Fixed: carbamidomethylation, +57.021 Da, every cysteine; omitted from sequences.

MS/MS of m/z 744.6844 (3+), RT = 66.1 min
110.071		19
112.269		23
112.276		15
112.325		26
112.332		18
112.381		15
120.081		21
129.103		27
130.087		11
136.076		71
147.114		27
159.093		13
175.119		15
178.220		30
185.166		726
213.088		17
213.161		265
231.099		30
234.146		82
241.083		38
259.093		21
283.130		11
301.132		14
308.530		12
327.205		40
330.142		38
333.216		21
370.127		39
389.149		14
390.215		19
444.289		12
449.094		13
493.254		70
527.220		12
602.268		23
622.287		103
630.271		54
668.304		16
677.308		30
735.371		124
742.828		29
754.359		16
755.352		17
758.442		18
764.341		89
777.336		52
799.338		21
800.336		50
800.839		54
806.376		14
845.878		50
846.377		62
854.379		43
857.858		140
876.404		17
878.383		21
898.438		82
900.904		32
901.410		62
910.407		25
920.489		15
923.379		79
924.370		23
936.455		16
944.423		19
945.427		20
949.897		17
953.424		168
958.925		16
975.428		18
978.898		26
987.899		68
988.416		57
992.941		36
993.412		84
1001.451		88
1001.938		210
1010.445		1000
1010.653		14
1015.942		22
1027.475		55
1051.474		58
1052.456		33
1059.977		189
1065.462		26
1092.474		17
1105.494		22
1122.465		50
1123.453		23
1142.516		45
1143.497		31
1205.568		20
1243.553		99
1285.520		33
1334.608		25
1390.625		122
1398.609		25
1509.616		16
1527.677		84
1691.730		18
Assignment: LVNSQYHFTDEYLECVSK (prob. 0.99)
Modified residues: only the fixed ones
Chemical formula: C99H146N24O33S
Calculated monoisotopic mass: 2231.0205 Da
Share of listed intensity explained: 69%
Backbone bonds with an ion: 15 of 17
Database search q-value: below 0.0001
Protein match: Glypican-4 (Gpc4, P51655)
Location: 175-192
Observed mass: 2231.031 Da
Residues the ladder does not order: S4-Q5, E14-C15
Assigned peaks:
- 110.071: imm. H
- 120.081: imm. F
- 129.103: y1-H2O
- 130.087: y1-NH3
- 136.076: imm. Y
- 147.114: y1
- 185.166: a2
- 213.161: b2
- 234.146: y2
- 301.132: int(YH)
- 327.205: b3
- 330.142: int(NSQ)
- 333.216: y3
- 389.149: int(ECV)
- 622.287: y5
- 735.371: y6
- 755.352: y12-H2O++
- 764.341: y12++
- 845.878: y13++
- 846.377: y13++ 13C
- 898.438: y7
- 900.904: y14-H2O++
- 901.410: y14-H2O++ 13C
- 944.423: y15-H2O++
- 953.424: y15++
- 1001.451: y16-H2O++
- 1001.938: y16-NH3++
- 1010.445: y16++
- 1027.475: y8
- 1051.474: y17-NH3++
- 1059.977: y17++
- 1142.516: y9
- 1205.568: b10
- 1243.553: y10
- 1334.608: b11
- 1390.625: y11
- 1527.677: y12

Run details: The sample under study is from Mus musculus. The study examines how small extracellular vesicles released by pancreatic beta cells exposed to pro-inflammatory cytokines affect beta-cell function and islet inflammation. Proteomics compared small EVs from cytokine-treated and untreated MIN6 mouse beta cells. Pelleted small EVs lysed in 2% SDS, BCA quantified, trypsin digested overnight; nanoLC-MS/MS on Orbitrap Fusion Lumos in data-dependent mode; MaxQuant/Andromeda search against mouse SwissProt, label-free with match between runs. Cleavage enzyme: trypsin. Fragmentation was carried out by HCD, with Orbitrap Fusion Lumos as the instrument.